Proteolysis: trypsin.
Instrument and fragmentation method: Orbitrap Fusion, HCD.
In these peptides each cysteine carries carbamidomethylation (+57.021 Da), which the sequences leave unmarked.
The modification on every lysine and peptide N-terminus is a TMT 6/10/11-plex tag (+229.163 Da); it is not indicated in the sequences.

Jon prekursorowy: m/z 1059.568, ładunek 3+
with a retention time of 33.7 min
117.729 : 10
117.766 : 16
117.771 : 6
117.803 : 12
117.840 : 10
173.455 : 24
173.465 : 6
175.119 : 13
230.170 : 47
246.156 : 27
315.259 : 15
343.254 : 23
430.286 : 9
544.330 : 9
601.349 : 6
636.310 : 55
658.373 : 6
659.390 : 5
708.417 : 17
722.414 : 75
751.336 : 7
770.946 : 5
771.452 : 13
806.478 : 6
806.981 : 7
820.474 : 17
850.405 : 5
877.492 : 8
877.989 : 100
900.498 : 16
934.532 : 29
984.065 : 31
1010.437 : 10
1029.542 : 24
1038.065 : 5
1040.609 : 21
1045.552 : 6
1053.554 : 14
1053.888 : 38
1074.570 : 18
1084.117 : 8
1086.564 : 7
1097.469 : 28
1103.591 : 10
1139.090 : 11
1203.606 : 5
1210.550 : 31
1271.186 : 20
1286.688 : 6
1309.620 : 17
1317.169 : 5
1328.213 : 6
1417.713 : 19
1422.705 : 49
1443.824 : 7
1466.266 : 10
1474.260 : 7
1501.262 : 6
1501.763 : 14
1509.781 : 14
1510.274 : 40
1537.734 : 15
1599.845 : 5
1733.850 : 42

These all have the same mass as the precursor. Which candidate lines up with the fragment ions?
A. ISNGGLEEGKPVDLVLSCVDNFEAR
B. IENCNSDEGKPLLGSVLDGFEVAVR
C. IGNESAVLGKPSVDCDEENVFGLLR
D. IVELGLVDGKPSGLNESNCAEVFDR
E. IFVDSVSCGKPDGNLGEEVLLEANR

ISNGGLEEGKPVDLVLSCVDNFEAR, listed as A. Matching b and y ions: 38 for A, 5 for B, 7 for C, 8 for D and 4 for E.

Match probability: 90%
Peak annotations:
y1	175.119
tag ion	230.170
y2	246.156
a1	315.259
b1	343.254
b2	430.286
b3	544.330
b4	601.349
y5	636.310
b5	658.373
b10^2	722.414
y6	751.336
b11^2	770.946
b6	771.452
b12^2	820.474
y7	850.405
b13^2	877.989
b7	900.498
b14^2	934.532
b15^2	984.065
y8	1010.437
b8	1029.542
b16^2	1040.609
p-18^3	1053.554
p-17^3	1053.888
y17^2	1074.570
b17^2	1084.117
b9	1086.564
y9	1097.469
y18^2	1139.090
y19^2	1203.606
y10	1210.550
b20^2	1271.186
y11	1309.620
y22^2	1317.169
b21^2	1328.213
y24^2	1417.713
y12	1422.705
b10	1443.824
b23^2	1466.266
y13	1537.734
y15	1733.850